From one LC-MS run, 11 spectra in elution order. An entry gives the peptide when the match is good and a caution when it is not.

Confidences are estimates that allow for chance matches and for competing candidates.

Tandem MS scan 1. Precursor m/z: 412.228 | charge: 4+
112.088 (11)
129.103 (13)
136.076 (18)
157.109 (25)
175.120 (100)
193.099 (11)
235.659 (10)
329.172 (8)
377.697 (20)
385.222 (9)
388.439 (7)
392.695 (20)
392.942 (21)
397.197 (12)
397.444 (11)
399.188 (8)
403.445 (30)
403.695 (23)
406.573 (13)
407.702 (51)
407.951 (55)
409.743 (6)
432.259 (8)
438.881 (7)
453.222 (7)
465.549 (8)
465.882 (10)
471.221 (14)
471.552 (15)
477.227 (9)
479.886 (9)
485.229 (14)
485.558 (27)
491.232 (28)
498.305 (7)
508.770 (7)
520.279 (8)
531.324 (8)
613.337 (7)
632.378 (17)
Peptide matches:
1. VREIDNTSVTVERK, probability 90%
From protein: Electron transfer flavoprotein small subunit (DEACI_2541, A0A8S0WZA0)
Residues whose order the peaks leave open: V1-E3, N6-T7, S8-V9, E12-K14
Matched peaks: 112.088 -> R-NH3 immonium | 129.103 -> y1-H2O | 385.222 -> b3 | 409.743 -> y7 2+ | 432.259 -> y3 | 498.305 -> b4 | 508.770 -> y9-NH3 2+ | 531.324 -> y4 | 613.337 -> b5 | 632.378 -> y5

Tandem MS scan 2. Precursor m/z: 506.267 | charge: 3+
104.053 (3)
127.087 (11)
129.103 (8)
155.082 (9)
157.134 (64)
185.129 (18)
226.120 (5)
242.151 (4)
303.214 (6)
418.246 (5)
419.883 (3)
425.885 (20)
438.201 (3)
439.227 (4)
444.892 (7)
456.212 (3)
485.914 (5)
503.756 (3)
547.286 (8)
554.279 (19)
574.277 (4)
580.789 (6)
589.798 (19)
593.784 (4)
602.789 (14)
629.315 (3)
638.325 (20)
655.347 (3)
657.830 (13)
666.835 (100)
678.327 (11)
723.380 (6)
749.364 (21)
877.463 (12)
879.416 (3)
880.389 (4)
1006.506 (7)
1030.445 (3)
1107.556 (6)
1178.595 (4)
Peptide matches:
1. ALGPATEKAMEDRK, probability 99%
From protein: Stage V sporulation protein T (DEACI_0532, A0A8S0W1U2)
Residues whose order the peaks leave open: R13-K14
Matched peaks: 104.053 -> M immonium | 127.087 -> internal GP-CO | 129.103 -> y1-H2O | 155.082 -> internal GP | 157.134 -> a2 | 185.129 -> b2 | 226.120 -> internal GPA | 242.151 -> b3 | 303.214 -> y2 | 418.246 -> y3 | 425.885 -> y11 3+ | 444.892 -> y12 3+ | 503.756 -> y8 2+ | 547.286 -> y4 | 554.279 -> y9 2+ | 580.789 -> y10-H2O 2+ | 589.798 -> y10 2+ | 629.315 -> y11-H2O 2+ | 638.325 -> y11 2+ | 657.830 -> y12-H2O 2+ | 666.835 -> y12 2+ | 678.327 -> y5 | 723.380 -> y13 2+ | 749.364 -> y6 | 877.463 -> y7 | 1006.506 -> y8 | 1107.556 -> y9 | 1178.595 -> y10

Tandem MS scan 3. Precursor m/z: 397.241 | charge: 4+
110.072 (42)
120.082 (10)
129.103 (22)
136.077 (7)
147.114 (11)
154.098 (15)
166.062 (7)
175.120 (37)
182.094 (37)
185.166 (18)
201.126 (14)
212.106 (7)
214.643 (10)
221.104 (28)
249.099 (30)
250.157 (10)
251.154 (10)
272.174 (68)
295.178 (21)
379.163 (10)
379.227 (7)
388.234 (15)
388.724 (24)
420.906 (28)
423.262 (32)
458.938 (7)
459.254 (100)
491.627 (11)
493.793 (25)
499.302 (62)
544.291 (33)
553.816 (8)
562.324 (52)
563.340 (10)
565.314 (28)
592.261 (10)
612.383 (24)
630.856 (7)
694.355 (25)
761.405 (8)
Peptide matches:
1. IVIHHSASPTVLRR, probability 90%
From protein: Animal peptidoglycan recognition proteins homologous to Bacteriophage T3 lysozyme (DEACI_2075, A0A8S0VYL6)
Residues whose order the peaks leave open: V2-I3, S6-R13
Matched peaks: 110.072 -> H immonium | 175.120 -> y1 | 185.166 -> a2 | 420.906 -> y11 3+ | 491.627 -> y13 3+ | 493.793 -> y9 2+ | 553.816 -> y10-NH3 2+ | 562.324 -> y10 2+ | 630.856 -> y11 2+

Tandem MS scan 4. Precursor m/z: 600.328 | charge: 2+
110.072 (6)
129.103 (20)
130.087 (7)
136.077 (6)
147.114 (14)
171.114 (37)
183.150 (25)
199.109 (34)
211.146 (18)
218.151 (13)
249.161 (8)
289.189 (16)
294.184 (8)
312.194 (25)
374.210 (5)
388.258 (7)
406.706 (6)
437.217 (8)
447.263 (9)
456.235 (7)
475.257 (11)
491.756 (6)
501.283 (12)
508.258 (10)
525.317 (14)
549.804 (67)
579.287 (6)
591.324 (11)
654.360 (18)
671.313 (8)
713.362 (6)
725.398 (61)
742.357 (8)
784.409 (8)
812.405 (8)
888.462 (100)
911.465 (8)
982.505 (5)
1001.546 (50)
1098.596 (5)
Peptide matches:
1. TPLYAEHVAAK, probability 99%
From protein: Aminomethyltransferase (gcvT, A0A8S0WQU4)
Residues whose order the peaks leave open: none
Matched peaks: 110.072 -> H immonium | 129.103 -> y1-H2O | 130.087 -> y1-NH3 | 136.077 -> Y immonium | 147.114 -> y1 | 171.114 -> a2 | 183.150 -> internal PL-CO | 199.109 -> b2 | 211.146 -> internal PL | 218.151 -> y2 | 289.189 -> y3 | 294.184 -> b3-H2O | 312.194 -> b3 | 374.210 -> internal PLY | 388.258 -> y4 | 406.706 -> b7 2+ | 437.217 -> internal AEHV | 447.263 -> a4 | 456.235 -> b8 2+ | 475.257 -> b4 | 491.756 -> b9 2+ | 525.317 -> y5 | 549.804 -> y10 2+ | 591.324 -> precursor-H2O 2+ | 654.360 -> y6 | 725.398 -> y7 | 812.405 -> b7 | 888.462 -> y8 | 911.465 -> b8 | 982.505 -> b9 | 1001.546 -> y9 | 1098.596 -> y10

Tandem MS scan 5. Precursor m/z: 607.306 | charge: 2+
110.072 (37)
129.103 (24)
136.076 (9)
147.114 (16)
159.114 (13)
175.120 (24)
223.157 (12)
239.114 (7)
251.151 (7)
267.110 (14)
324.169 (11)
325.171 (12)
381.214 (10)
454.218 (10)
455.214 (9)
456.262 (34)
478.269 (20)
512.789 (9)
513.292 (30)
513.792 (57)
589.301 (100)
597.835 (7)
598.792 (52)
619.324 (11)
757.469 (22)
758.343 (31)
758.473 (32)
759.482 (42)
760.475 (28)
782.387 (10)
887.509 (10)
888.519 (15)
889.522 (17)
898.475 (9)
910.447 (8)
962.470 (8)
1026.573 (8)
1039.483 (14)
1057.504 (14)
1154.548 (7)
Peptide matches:
1. RAIDYYQER, probability 99%
From protein: NADH oxidase (DEACI_0915, A0A8S0VW01)
Residues whose order the peaks leave open: A2-D4
Matched peaks: 136.076 -> Y immonium | 175.120 -> y1 | 456.262 -> b4 | 598.792 -> precursor-NH3 2+ | 619.324 -> b5 | 758.343 -> y5 | 782.387 -> b6 | 910.447 -> b7 | 1039.483 -> b8 | 1057.504 -> y8

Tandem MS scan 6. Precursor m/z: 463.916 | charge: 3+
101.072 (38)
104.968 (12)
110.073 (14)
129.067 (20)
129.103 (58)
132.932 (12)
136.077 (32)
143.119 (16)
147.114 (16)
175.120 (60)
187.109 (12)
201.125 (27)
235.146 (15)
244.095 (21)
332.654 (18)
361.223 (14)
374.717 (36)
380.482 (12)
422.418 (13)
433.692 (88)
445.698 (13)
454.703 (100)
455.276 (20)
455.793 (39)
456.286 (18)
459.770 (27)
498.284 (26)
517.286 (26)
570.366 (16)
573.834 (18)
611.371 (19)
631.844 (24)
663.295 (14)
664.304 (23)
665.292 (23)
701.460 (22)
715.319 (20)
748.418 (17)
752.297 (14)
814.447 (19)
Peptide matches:
1. GADIDGIHIHSVR, probability 99%
From protein: 4-hydroxy-tetrahydrodipicolinate reductase (dapB, A0A8S0Y3X2)
Residues whose order the peaks leave open: G1-A2, G6-I7, S11-V12
Matched peaks: 101.072 -> a2 | 110.073 -> H immonium | 129.067 -> b2 | 175.120 -> y1 | 244.095 -> b3 | 361.223 -> y3 | 374.717 -> y6 2+ | 459.770 -> y8 2+ | 498.284 -> y4 | 517.286 -> y9 2+ | 573.834 -> y10 2+ | 611.371 -> y5 | 748.418 -> y6

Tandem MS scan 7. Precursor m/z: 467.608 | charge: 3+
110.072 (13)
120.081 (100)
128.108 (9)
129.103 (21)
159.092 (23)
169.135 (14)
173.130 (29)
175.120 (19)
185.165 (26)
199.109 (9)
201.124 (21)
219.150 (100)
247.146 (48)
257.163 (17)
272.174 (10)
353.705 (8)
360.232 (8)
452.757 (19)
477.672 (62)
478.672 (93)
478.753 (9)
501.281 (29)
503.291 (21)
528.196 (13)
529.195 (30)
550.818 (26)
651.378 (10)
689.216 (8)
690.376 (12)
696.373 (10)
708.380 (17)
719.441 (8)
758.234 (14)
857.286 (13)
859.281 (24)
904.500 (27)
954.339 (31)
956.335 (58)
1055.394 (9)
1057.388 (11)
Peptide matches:
1. VIGGGLPVGAYGGKR, probability 90%
From protein: Glutamate-1-semialdehyde 2,1-aminomutase (hemL, A0A8S0Y379)
Residues whose order the peaks leave open: I2-L6, P7-V8, G9-G12, G13-K14
Matched peaks: 175.120 -> y1 | 185.165 -> a2 | 360.232 -> y3 | 452.757 -> y9 2+ | 651.378 -> y14 2+ | 708.380 -> y7 | 904.500 -> y9

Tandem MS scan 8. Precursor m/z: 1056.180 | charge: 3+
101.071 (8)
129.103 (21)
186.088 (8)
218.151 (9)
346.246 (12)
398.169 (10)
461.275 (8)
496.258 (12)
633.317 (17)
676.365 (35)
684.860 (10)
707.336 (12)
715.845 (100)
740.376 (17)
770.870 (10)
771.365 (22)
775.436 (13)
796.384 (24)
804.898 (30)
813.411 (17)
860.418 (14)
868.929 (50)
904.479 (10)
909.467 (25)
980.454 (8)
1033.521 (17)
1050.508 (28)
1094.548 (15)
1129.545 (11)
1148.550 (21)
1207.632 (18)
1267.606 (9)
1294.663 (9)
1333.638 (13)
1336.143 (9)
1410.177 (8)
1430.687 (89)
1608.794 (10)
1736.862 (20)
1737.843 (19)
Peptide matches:
1. YGKFHYLGQLSGQEQPGQDEEVSQDKAK, probability 99%
From protein: Uncharacterized protein (DEACI_1926, A0A8S0WFQ9)
Residues whose order the peaks leave open: Y1-F4, G8-Q9, G12-Q13, G17-Q18, S23-Q24, A27-K28
Matched peaks: 101.071 -> Q immonium | 129.103 -> y1-H2O | 186.088 -> internal GQ | 218.151 -> y2 | 346.246 -> y3 | 398.169 -> internal PGQD | 461.275 -> y4 | 496.258 -> b4 | 633.317 -> b5 | 676.365 -> y6 | 707.336 -> y13-NH3 2+ | 715.845 -> y13 2+ | 740.376 -> b13 2+ | 770.870 -> y14-H2O 2+ | 771.365 -> y14-NH3 2+ | 775.436 -> y7 | 796.384 -> b6 | 804.898 -> b14 2+ | 860.418 -> b15-NH3 2+ | 868.929 -> b15 2+ | 904.479 -> y8 | 909.467 -> b7 | 980.454 -> y18 2+ | 1033.521 -> y9 | 1050.508 -> precursor-NH3 3+ | 1094.548 -> b9 | 1129.545 -> y21 2+ | 1148.550 -> y10 | 1207.632 -> b10 | 1267.606 -> y23 2+ | 1294.663 -> b11 | 1333.638 -> y12 | 1336.143 -> y24 2+ | 1430.687 -> y13 | 1608.794 -> b14 | 1736.862 -> b15

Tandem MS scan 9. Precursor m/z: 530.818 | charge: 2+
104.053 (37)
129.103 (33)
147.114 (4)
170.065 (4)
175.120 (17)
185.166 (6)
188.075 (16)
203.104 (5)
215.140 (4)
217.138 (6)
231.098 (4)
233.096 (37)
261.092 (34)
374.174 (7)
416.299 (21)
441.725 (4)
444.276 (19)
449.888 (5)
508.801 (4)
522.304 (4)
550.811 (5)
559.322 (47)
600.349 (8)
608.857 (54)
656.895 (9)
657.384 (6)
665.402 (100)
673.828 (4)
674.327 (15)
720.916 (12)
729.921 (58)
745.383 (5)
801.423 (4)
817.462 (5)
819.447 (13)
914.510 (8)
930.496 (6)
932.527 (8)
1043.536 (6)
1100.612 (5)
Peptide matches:
1. KLTLELSEK, probability 90%
From protein: Chaperone protein ClpB (clpB, A0A8S0WGE1)
Residues whose order the peaks leave open: T3-E8
Matched peaks: 129.103 -> y1-H2O | 147.114 -> y1 | 522.304 -> precursor-NH3 2+ | 801.423 -> y7-H2O | 819.447 -> y7 | 914.510 -> b8 | 932.527 -> y8

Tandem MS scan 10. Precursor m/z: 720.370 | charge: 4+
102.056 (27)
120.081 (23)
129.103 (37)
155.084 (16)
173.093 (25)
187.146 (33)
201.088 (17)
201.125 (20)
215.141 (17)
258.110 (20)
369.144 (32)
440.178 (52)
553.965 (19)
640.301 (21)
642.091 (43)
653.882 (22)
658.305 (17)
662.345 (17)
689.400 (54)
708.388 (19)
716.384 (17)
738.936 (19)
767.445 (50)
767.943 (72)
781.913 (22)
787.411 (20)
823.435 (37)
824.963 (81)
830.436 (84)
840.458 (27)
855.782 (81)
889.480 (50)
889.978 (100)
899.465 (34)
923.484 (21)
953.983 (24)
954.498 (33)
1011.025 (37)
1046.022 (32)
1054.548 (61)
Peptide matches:
1. EAADAVTLSNEEDGVAAAIEKYALRGSK, probability 90%
From protein: Cof protein (DEACI_0321, A0A8S0WKY3)
Residues whose order the peaks leave open: E1-A2, A3-T7, N10-E11, A17-K28
Matched peaks: 102.056 -> a1 | 129.103 -> y1-H2O | 173.093 -> a2 | 187.146 -> internal TL-CO | 201.088 -> b2 | 201.125 -> internal VT | 215.141 -> internal TL | 258.110 -> internal AAD | 369.144 -> b4-H2O | 440.178 -> b5-H2O | 640.301 -> b7-H2O | 653.882 -> y12 2+ | 658.305 -> b7 | 689.400 -> y13 2+ | 738.936 -> y14 2+ | 767.445 -> y15 2+ | 767.943 -> y15 2+ 13C | 824.963 -> y16 2+ | 889.480 -> y17 2+ | 889.978 -> y17 2+ 13C | 1011.025 -> y19 2+ | 1046.022 -> y20-NH3 2+ | 1054.548 -> y20 2+

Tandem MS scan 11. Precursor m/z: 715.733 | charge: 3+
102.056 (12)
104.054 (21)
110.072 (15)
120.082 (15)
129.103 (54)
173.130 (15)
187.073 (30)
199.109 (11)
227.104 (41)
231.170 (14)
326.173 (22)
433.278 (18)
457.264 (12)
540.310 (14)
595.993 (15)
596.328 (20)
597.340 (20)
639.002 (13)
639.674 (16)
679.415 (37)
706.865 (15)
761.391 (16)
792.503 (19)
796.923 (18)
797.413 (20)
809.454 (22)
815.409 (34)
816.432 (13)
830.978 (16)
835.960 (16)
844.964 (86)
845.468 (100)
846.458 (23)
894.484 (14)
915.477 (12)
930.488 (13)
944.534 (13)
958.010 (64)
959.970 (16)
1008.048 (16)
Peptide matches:
1. ELRDRDFMKIISLAPEVI, probability 60%
2. something else, probability 40%
Matched peaks: 102.056 -> a1 | 104.054 -> M immonium | 120.082 -> F immonium | 231.170 -> y2 | 326.173 -> internal PEV | 457.264 -> y4 | 835.960 -> b14-H2O 2+ | 844.964 -> b14 2+ | 845.468 -> b14 2+ 13C | 958.010 -> b16 2+

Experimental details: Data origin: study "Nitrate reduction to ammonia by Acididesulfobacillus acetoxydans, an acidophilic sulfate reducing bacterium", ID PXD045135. Sampled organism(s): Acididesulfobacillus acetoxydans. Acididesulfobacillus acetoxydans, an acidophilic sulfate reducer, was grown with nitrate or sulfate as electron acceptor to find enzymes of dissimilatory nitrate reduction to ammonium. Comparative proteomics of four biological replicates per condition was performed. Sample conditions: strain: DSM 29876; material: cells; medium: anoxic basal medium with glycerol and yeast extract; time: mid-exponential phase; treatment: sulfate as electron acceptor (20 mM sulfate). Enzyme used for proteolysis: trypsin. Fragmentation by HCD; spectra measured on Orbitrap Exploris 480.